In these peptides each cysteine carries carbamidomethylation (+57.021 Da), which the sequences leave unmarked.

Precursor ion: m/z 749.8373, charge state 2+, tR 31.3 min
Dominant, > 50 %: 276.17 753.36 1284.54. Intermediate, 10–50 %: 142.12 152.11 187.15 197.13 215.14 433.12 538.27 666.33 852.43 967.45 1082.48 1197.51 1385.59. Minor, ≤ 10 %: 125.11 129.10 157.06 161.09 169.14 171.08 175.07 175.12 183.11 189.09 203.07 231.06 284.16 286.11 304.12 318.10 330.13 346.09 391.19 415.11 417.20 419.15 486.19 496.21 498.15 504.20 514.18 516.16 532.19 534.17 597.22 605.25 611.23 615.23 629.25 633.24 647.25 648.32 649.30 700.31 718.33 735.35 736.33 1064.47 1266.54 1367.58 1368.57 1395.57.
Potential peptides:
1. LTSDDDVSQFDTR | 0.99
Modified residues: none | Molecular formula: C61H95N17O27 | Monoisotopic mass: 1497.6583 Da | Matched intensity: 86% | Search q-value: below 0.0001 | Precursor neutral mass: 1497.660 Da | Residues whose order the peaks leave open: none
Fragment assignments: y(6) = 753.36, y(11) = 1284.54, y(2) = 276.17, a(2) = 187.15, y(7) = 852.43, y(8) = 967.45, y(10) = 1197.51, b(2) = 215.14, y(9) = 1082.48, b(2)-18 = 197.13, y(5) = 666.33, y(4) = 538.27, y(12) = 1385.59, int SDDD = 433.12, y(3) = 391.19, y(1) = 175.12, int SDD = 318.10, int SD = 203.07, b(3)-18 = 284.16, int TS = 189.09, y(6)-17 = 736.33, int TSDD = 419.15, int TS-18 = 171.08, int DDD = 346.09, y(11)-18 = 1266.54, int TS-28 = 161.09, b(6)-18 = 629.25, b(6) = 647.25, int TSD = 304.12, y(12)-17 = 1368.57, int TSD-18 = 286.11, y(12)-18 = 1367.58, int DDV = 330.13, b(4) = 417.20, y(5)-17 = 649.30, y(9)-18 = 1064.47, int DD = 231.06, int SD-28 = 175.07, y(6)-18 = 735.35, y(5)-18 = 648.32

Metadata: Species of origin: Trichoplusia ni. Complexes overexpressed in High Five cells, purified by HisTrap and size-exclusion chromatography; in-solution urea denaturation, DTT/IAA, digestion with trypsin, LysC or AspN (semi-specific N-terminal search); Orbitrap Exploris 480. The sample: strain: High Five cells; material: purified recombinant human UBR4/KCMF1/CALM1 complex with copurified insect proteins; extract: HisTrap affinity and size-exclusion purification. Digest: trypsin. How were the spectra acquired? On Orbitrap Exploris 480, using HCD.